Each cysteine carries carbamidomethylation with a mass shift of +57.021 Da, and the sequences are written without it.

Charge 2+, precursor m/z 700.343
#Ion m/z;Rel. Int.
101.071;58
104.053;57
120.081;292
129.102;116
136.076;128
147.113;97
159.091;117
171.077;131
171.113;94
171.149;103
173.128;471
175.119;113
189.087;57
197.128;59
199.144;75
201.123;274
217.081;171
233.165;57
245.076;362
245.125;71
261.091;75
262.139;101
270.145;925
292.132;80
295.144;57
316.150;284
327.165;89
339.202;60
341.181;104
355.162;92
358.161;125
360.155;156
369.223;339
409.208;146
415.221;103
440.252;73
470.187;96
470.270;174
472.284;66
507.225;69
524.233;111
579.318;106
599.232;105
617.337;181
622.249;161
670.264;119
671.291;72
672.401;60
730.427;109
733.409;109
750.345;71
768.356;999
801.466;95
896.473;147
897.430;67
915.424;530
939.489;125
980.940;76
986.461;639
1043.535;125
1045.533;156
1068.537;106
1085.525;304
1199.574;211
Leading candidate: SN[-17.0265]GIDEALFTPPR
Estimated confidence: more likely than not
Runners-up: none found
Peak annotations: y3 = 369.223; imm(F) = 120.081; y5 = 617.337; y4 = 470.270; y9 = 1045.533; b7 = 670.264; y1 = 175.119; y6 = 730.427; b6 = 599.232; b5 = 470.187; y7 = 801.466; b4 = 355.162; a4 = 327.165

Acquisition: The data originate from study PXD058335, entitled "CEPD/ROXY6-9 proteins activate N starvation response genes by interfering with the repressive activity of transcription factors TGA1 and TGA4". The sample was prepared from Arabidopsis thaliana. Sample details: strain: Col-0; material: root; treatment: biotin 150 µM, 1 h; extract: streptavidin pull-down of biotinylated proteins. For digestion, trypsin was used. Acquisition was done on Q Exactive HF. Where isotope peaks gave a fragment's charge, it was converted to its singly charged m/z.